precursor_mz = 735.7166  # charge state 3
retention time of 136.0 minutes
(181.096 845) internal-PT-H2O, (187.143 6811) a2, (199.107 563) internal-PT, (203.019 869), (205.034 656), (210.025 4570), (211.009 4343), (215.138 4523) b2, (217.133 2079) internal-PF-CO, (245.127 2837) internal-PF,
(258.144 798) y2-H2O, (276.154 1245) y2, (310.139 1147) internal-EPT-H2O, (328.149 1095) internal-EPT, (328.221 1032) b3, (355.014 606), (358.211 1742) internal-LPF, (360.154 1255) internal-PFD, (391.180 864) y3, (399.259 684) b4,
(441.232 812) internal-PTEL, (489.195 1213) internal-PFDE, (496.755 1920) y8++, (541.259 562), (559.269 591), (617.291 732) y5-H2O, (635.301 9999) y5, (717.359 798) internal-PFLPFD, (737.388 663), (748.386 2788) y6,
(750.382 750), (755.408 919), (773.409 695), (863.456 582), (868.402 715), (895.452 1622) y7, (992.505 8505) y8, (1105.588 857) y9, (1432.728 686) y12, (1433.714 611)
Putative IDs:
1) TIIATGSEPTELPFLPFDEK - almost certain, 99%
Mods: none; Calculated mass: 2204.1253 Da; Precursor mass error: +1.2 ppm; Backbone bonds with an ion: 11 of 19; Observed mass: 2204.128 Da; Order taken from the database: T1-I2, T5-E8, P9-E11, P16-F17, E19-K20

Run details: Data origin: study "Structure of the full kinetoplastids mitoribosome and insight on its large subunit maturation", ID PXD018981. The study's record names Leishmania tarentolae and Trypanosoma cruzi cruzi. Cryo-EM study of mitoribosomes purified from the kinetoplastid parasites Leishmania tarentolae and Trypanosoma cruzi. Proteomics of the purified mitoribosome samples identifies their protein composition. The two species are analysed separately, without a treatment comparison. Proteins precipitated in cold ammonium acetate/methanol, digested with trypsin, analysed by nanoLC-MS/MS on a Q Exactive Plus with EASY-nanoLC 1000, label-free. Protease for the digest: trypsin.